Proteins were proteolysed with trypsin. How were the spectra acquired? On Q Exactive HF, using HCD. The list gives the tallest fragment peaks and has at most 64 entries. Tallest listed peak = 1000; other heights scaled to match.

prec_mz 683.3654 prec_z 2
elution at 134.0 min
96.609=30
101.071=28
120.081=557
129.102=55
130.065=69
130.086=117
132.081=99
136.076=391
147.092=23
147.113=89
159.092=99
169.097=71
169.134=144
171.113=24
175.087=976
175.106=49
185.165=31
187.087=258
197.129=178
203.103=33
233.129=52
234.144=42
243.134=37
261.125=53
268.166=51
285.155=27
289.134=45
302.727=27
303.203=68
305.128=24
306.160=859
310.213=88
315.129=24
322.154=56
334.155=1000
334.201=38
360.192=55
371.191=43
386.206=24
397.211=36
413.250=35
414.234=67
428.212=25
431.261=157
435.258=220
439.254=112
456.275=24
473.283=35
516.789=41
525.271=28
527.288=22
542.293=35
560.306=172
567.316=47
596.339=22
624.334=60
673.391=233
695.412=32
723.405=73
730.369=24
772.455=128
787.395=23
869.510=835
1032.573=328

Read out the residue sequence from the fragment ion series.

The 2+ precursor ion, m/z 683.3654, has neutral mass 1364.716 Da.

Start at 19.018 (water plus a proton) and follow the y series from the C-terminus:
y1 147.113: +128.095 = K
y 303.203: +156.090 = a mass that would fit R, or G + V
y 431.261: +128.058 = Q
y 560.306: +129.045 = E
y 673.391: +113.085 = L/I
y 772.455: +99.064 = V
y 869.510: +97.055 = P
y 1032.573: +163.063 = Y
Last y ion to whole peptide (MH+): 333.15 = a mass that would fit F + W

So far the sequence reads <333.15>YPVLEQ<156.090>K, with masses in place of the unread parts. I and L are not distinguished.

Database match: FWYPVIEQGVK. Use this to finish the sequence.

FW accounts for the 333.15 gap (calc. 333.148).
GV accounts for the 156.090 gap (calc. 156.090).
Total: 1364.713 Da calculated, 1364.716 Da from the precursor.

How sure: 99%
Fragment matches: 147.113 y1, 303.203 y3, 431.261 y4, 560.306 y5, 673.391 y6, 772.455 y7, 869.510 y8, 435.258 y8 2+, 1032.573 y9, 516.789 y9 2+, 334.155 b2, 129.102 y1-H2O, 130.086 y1-NH3, 413.250 y4-H2O, 414.234 y4-NH3, 542.293 y5-H2O, 306.160 a2, 169.134 int PV-CO, 197.129 int PV, 233.129 int YP-CO, 243.134 int IE, 261.125 int YP, 285.155 int QGV, 310.213 int PVI, 315.129 int EQG, 360.192 int YPV, 371.191 int IEQ, 428.212 int IEQG, 439.254 int PVIE, 567.316 int PVIEQ, 624.334 int PVIEQG, 101.071 imm(Q), 120.081 imm(F), 136.076 imm(Y), 159.092 imm(W)